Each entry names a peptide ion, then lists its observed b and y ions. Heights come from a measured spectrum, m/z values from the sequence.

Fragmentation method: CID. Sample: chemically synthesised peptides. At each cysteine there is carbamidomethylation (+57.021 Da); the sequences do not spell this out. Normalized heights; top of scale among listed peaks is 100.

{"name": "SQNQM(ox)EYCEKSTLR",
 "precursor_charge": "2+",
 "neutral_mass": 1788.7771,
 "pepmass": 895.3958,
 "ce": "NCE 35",
 "moz": [389.25, 476.28, 604.38, 605.23, 730.83, 733.42, 787.85, 851.88, 1056.51, 1057.37, 1185.56, 1186.41, 1314.51, 1332.59],
 "abundance": [8, 33, 50, 8, 17, 17, 100, 42, 50, 17, 42, 25, 8, 25],
 "assignment": ["y3", "y4", "y5", "b5", "y11++", "y6", "y12++", "y13++", "y8", "b8", "y9", "b9", "b10", "y10"]}

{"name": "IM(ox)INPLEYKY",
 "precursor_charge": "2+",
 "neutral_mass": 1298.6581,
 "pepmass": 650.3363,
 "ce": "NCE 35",
 "moz": [261.13, 310.18, 374.21, 473.24, 488.25, 559.80, 585.31, 593.79, 602.28, 698.39, 715.37, 812.42, 827.43, 926.46, 990.50, 1039.55, 1118.59, 1186.58],
 "abundance": [37, 27, 17, 56, 27, 6, 5, 10, 19, 15, 4, 71, 56, 56, 48, 100, 3, 6],
 "assignment": ["b2", "y2", "b3", "y3", "b4", "b9++", "b5", "y9++", "y4", "b6", "y5", "y6", "b7", "y7", "b8", "y8", "b9", "y9"]}

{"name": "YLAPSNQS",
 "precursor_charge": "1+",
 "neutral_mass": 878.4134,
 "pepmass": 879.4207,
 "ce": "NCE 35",
 "moz": [348.19, 445.24, 532.28, 603.27, 646.32, 774.38],
 "abundance": [2, 1, 100, 39, 6, 16],
 "assignment": ["b3", "b4", "b5", "y6", "b6", "b7"]}

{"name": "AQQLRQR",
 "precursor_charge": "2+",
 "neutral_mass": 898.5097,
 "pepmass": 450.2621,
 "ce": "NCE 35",
 "moz": [175.12, 200.10, 286.68, 303.18, 328.16, 350.71, 363.21, 414.74, 441.25, 459.28, 572.36, 597.35, 700.42, 725.41],
 "abundance": [39, 26, 12, 29, 17, 13, 3, 23, 100, 6, 10, 28, 6, 32],
 "assignment": ["y1", "b2", "y4++", "y2", "b3", "y5++", "b6++", "y6++", "b4", "y3", "y4", "b5", "y5", "b6"]}

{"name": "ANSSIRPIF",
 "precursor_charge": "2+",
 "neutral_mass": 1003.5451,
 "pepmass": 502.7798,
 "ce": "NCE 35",
 "moz": [166.09, 186.09, 273.12, 279.17, 315.17, 323.21, 360.15, 363.70, 366.72, 376.22, 410.24, 420.24, 467.26, 473.24, 532.32, 629.34, 645.41, 726.39, 732.44, 819.47, 839.47],
 "abundance": [33, 43, 21, 3, 8, 1, 9, 4, 2, 82, 14, 90, 16, 21, 97, 77, 73, 2, 59, 100, 48],
 "assignment": ["y1", "b2", "b3", "y2", "b6++", "y5++", "b4", "b7++", "y6++", "y3", "y7++", "b8++", "y8++", "b5", "y4", "b6", "y5", "b7", "y6", "y7", "b8"]}

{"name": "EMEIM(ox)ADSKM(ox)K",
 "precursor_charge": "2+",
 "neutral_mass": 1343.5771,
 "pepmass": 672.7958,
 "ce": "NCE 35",
 "moz": [294.15, 390.13, 422.24, 478.23, 503.22, 509.28, 526.23, 542.75, 599.74, 608.27, 624.30, 650.25, 695.34, 836.32, 842.37, 955.46, 1051.44, 1084.50, 1198.48],
 "abundance": [17, 25, 8, 17, 8, 75, 25, 50, 67, 100, 33, 58, 50, 25, 67, 33, 17, 25, 25],
 "assignment": ["y2", "b3", "y3", "y8++", "b4", "y4", "b9++", "y9++", "b10++", "y10++", "y5", "b5", "y6", "b7", "y7", "y8", "b9", "y9", "b10"]}

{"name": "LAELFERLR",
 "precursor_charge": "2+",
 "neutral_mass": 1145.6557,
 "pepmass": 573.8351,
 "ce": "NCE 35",
 "moz": [175.12, 185.13, 287.18, 288.20, 314.17, 360.71, 417.25, 427.26, 444.30, 481.77, 486.78, 517.29, 703.37, 720.42, 833.50, 859.47, 962.54, 972.55],
 "abundance": [11, 13, 1, 16, 25, 5, 100, 19, 42, 20, 1, 15, 62, 13, 5, 21, 4, 29],
 "assignment": ["y1", "b2", "y4++", "y2", "b3", "y5++", "y6++", "b4", "y3", "y7++", "b8++", "y8++", "b6", "y5", "y6", "b7", "y7", "b8"]}

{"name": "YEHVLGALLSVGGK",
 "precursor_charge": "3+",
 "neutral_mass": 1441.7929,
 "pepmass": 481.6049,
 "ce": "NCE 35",
 "moz": [204.13, 215.59, 224.13, 261.16, 280.67, 293.11, 321.67, 337.22, 360.22, 372.73, 385.70, 401.25, 430.17, 442.24, 447.26, 457.79, 498.78, 529.24, 542.30, 560.34, 575.85, 591.83, 642.32, 673.42, 699.35, 744.46, 770.38, 801.48, 883.47, 996.55],
 "abundance": [1, 5, 1, 11, 15, 1, 3, 17, 19, 2, 8, 2, 1, 61, 100, 2, 32, 3, 19, 83, 2, 2, 5, 12, 3, 1, 35, 5, 35, 1],
 "assignment": ["y2", "b3++", "y5++", "y3", "y6++", "b2", "b5++", "y7++", "y4", "y8++", "b7++", "y9++", "b3", "b8++", "y5", "y10++", "b9++", "b4", "b10++", "y6", "y12++", "b11++", "b5", "y7", "b6", "y8", "b7", "y9", "b8", "b9"]}

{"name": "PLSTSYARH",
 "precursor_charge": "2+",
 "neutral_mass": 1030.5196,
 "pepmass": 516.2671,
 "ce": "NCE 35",
 "moz": [156.08, 211.14, 298.18, 312.18, 317.16, 367.68, 383.21, 399.22, 411.20, 438.73, 467.74, 486.26, 546.28, 633.31, 649.32, 720.36, 734.36, 821.39, 876.46, 934.47],
 "abundance": [6, 20, 12, 6, 2, 2, 13, 8, 38, 13, 28, 8, 18, 27, 4, 4, 23, 100, 31, 9],
 "assignment": ["y1", "b2", "b3", "y2", "y5++", "y6++", "y3", "b4", "y7++", "b8++", "y8++", "b5", "y4", "y5", "b6", "b7", "y6", "y7", "b8", "y8"]}

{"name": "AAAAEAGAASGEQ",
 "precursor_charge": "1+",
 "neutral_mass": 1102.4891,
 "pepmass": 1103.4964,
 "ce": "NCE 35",
 "moz": [420.17, 485.24, 491.21, 542.26, 562.25, 613.29, 619.27, 684.33, 690.31, 771.36, 819.35, 828.38, 890.39, 957.43, 961.42],
 "abundance": [2, 3, 5, 9, 6, 36, 19, 47, 19, 29, 11, 15, 14, 100, 13],
 "assignment": ["y4", "b6", "y5", "b7", "y6", "b8", "y7", "b9", "y8", "b10", "y9", "b11", "y10", "b12", "y11"]}

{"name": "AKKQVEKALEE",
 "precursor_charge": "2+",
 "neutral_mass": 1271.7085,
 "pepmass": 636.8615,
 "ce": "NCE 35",
 "moz": [200.14, 277.10, 328.23, 406.75, 442.27, 456.29, 461.22, 498.81, 537.30, 555.36, 563.33, 589.32, 601.34, 684.40, 718.36, 812.50, 817.43, 883.54, 945.49, 996.62, 1073.58, 1125.66],
 "abundance": [2, 2, 11, 3, 3, 12, 2, 20, 47, 25, 100, 9, 4, 8, 8, 8, 16, 8, 11, 21, 10, 3],
 "assignment": ["b2", "y2", "b3", "b7++", "b8++", "b4", "y4", "b9++", "y9++", "b5", "b10++", "y5", "y10++", "b6", "y6", "b7", "y7", "b8", "y8", "b9", "y9", "b10"]}

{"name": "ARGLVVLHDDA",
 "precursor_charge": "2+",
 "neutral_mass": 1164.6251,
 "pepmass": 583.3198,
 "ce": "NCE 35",
 "moz": [228.15, 320.11, 398.25, 423.77, 457.17, 469.75, 481.28, 497.32, 538.80, 547.80, 570.25, 596.39, 669.32, 709.47, 768.39, 846.53, 938.49],
 "abundance": [1, 1, 3, 34, 31, 3, 63, 15, 100, 10, 18, 31, 9, 75, 3, 10, 4],
 "assignment": ["b2", "y3", "b4", "b8++", "y4", "y9++", "b9++", "b5", "b10++", "y10++", "y5", "b6", "y6", "b7", "y7", "b8", "y9"]}

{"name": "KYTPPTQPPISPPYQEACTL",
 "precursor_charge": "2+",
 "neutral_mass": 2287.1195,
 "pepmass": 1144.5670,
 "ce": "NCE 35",
 "moz": [393.18, 688.37, 721.32, 816.43, 913.48, 948.48, 981.43, 1010.53, 1028.50, 1078.49, 1123.61, 1165.52, 1210.65, 1307.70, 1375.66, 1472.71, 1567.82, 1600.77, 1695.87, 1824.92, 1895.92],
 "abundance": [6, 3, 2, 61, 7, 7, 4, 2, 13, 85, 38, 27, 57, 2, 4, 100, 4, 3, 3, 2, 21],
 "assignment": ["y3", "b6", "y6", "b7", "b8", "b17++", "y8", "b9", "b18++", "y9", "b10", "y10", "b11", "b12", "y12", "y13", "b14", "y14", "b15", "b16", "y17"]}

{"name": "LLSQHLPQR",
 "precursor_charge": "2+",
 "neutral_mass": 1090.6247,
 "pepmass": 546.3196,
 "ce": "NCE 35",
 "moz": [175.12, 227.18, 303.18, 314.21, 325.69, 389.72, 395.23, 400.23, 433.24, 442.27, 459.26, 489.78, 513.31, 579.32, 650.37, 692.41, 778.43, 789.46, 865.46, 917.52],
 "abundance": [5, 15, 8, 4, 10, 4, 3, 100, 70, 5, 1, 23, 47, 19, 38, 56, 16, 5, 37, 5],
 "assignment": ["y1", "b2", "y2", "b3", "y5++", "y6++", "b7++", "y3", "y7++", "b4", "b8++", "y8++", "y4", "b5", "y5", "b6", "y6", "b7", "y7", "b8"]}